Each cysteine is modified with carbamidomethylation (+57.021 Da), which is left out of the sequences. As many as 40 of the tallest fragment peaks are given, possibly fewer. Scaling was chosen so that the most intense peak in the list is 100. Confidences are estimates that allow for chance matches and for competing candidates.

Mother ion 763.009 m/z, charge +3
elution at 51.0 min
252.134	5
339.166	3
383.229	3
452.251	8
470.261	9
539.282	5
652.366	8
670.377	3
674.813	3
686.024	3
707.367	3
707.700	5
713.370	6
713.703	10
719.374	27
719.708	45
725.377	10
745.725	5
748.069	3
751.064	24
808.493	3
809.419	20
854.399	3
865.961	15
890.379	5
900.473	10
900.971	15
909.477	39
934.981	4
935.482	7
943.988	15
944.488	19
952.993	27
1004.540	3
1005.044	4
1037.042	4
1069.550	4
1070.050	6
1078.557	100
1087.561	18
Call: MIAVNWNTQEDMTNMFWR
Match probability: 60%
Fragment ions:
854.399: y6

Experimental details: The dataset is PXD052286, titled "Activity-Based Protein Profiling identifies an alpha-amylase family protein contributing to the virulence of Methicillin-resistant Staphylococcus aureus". The sample derives from Staphylococcus aureus. Sample conditions: strain: USA300 JE2; material: cells; medium: tryptic soy agar with 100 mM MgCl2; time: 24 h growth; extract: streptavidin enrichment of probe-labelled proteins. The proteins were cleaved with trypsin. Mass spectrometer LTQ Orbitrap, fragmentation CID.